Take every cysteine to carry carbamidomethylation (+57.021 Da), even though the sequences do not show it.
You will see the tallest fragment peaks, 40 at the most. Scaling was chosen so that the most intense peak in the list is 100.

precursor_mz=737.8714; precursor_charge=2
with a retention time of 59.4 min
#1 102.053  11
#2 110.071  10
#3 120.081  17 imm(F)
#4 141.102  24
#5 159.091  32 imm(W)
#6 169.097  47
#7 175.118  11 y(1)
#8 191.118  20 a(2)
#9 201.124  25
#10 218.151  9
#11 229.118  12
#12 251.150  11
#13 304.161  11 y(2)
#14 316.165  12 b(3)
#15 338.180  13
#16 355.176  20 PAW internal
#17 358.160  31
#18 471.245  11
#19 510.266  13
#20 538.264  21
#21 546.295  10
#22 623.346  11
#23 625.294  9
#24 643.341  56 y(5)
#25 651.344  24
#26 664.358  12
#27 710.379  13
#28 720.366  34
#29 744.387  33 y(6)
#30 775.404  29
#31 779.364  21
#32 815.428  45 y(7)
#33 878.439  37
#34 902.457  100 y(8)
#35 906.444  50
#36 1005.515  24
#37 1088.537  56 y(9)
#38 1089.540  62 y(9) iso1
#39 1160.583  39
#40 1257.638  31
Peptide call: AFPAWSATPIEER (0.98)
PTMs: none
Calculated mass: 1473.7252 Da
Matched intensity: 45%
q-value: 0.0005
From protein: aldehyde dehydrogenase (NAD(+)) (SMACR_07270, A0A8S8ZUA3)
Residues: 61-73
Order not shown by the fragments: A1-P3, P9-E11

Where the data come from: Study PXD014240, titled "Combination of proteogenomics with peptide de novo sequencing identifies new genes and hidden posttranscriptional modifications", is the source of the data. The specimen is from Sordaria macrospora. Sample conditions: strain: R19027 (wild type); genotype: wild type; genome: PRJNA391581; material: mycelium; time: 7 days; medium: BMM liquid medium; method: trypsin digestion, pH 8. Cleaved with trypsin.